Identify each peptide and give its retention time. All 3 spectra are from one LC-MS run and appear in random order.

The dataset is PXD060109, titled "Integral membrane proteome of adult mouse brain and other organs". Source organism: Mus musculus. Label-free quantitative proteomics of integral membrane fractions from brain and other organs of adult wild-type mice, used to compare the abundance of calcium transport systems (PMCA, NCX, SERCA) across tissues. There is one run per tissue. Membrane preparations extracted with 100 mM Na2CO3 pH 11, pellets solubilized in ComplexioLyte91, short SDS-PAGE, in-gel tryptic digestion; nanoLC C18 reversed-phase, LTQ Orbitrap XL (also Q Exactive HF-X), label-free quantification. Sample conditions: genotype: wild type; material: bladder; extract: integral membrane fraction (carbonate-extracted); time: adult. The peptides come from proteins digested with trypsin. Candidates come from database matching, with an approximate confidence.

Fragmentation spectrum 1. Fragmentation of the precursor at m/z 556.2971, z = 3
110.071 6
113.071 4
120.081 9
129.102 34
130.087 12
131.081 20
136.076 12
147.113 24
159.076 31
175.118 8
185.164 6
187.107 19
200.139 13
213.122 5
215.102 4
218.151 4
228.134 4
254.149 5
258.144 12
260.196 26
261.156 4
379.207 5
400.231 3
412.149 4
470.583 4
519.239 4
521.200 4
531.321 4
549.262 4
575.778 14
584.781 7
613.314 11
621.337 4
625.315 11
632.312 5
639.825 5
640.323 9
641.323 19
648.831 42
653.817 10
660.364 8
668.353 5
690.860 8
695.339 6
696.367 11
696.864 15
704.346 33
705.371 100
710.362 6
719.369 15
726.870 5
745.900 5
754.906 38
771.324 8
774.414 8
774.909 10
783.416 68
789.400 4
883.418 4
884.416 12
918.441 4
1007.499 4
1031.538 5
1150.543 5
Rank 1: TGVLAH(+57.02)LEEERDLK
Estimated confidence: 90%
Labelled peaks: imm. H = 110.071, y1-H2O = 129.102, y1-NH3 = 130.087, a2 = 131.081, y1 = 147.113, b2 = 159.076, b3 = 258.144, y2 = 260.196, int LAH(+57.02) = 379.207, y11^3 = 470.583, y4 = 531.321, y9^2 = 613.314, y10-H2O^2 = 639.825, y10-NH3^2 = 640.323, y10^2 = 648.831, y5 = 660.364, b12-H2O^2 = 695.339, y11-H2O^2 = 696.367, y11-NH3^2 = 696.864, b12^2 = 704.346, y11^2 = 705.371, y12-H2O^2 = 745.900, y12^2 = 754.906, y13-H2O^2 = 774.414, y13-NH3^2 = 774.909, y13^2 = 783.416, y6 = 789.400, y7 = 918.441, y8 = 1031.538
Elution time: 71.9 minutes

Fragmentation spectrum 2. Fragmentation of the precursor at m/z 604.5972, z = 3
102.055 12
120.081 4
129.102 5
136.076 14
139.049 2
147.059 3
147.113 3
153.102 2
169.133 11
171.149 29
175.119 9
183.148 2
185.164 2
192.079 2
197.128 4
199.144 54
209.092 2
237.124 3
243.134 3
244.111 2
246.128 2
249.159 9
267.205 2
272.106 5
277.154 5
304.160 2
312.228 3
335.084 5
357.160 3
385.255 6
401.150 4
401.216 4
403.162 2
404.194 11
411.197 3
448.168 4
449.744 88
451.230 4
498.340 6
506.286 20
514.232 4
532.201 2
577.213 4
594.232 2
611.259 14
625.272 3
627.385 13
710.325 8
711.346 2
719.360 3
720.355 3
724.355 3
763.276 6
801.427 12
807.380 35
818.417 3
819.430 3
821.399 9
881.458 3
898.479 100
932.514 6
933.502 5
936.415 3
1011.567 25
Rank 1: C(+71.04)C(+57.02)LEEGLEPVC(+57.02)FER
Estimated confidence: 90%
Labelled peaks: imm. E = 102.055, imm. F = 120.081, a1 = 147.059, y1 = 175.119, y2 = 304.160, b2 = 335.084, y6^2 = 404.194, b3 = 448.168, y3 = 451.230, b4 = 577.213, y4-NH3 = 594.232, y4 = 611.259, y5 = 710.325, b6 = 763.276, y6 = 807.380, y7 = 936.415
Elution time: 101.9 minutes

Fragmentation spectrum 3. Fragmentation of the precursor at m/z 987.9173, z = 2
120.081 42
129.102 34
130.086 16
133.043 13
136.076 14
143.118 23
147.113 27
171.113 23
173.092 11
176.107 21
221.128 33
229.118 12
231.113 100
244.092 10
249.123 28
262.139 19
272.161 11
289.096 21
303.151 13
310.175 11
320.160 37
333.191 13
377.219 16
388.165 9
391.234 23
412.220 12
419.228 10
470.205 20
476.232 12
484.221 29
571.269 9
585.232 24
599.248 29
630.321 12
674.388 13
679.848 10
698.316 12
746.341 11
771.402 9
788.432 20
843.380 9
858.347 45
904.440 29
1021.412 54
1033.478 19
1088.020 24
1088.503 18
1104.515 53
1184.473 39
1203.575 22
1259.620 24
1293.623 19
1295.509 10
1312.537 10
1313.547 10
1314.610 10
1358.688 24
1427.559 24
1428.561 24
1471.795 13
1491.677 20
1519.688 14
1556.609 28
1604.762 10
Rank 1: FTAVEDQYYC(+57.02)VDC(+71.04)YK
Estimated confidence: 90%
Labelled peaks: imm. F = 120.081, y1-H2O = 129.102, y1-NH3 = 130.086, imm. C(cam) = 133.043, imm. Y = 136.076, int AV-CO = 143.118, y1 = 147.113, int AV = 171.113, int TA = 173.092, a2 = 221.128, int VE = 229.118, b2-H2O = 231.113, int DQ = 244.092, b2 = 249.123, int TAV = 272.161, y2 = 310.175, b3 = 320.160, a4 = 391.234, b4 = 419.228, y3 = 484.221, y4 = 599.248, y5 = 698.316, y6 = 858.347, y7 = 1021.412, y8 = 1184.473, y9-NH3 = 1295.509, y9 = 1312.537, y9 isotope = 1313.547, y10 = 1427.559, y10 isotope = 1428.561, y11 = 1556.609
Elution time: 91.5 minutes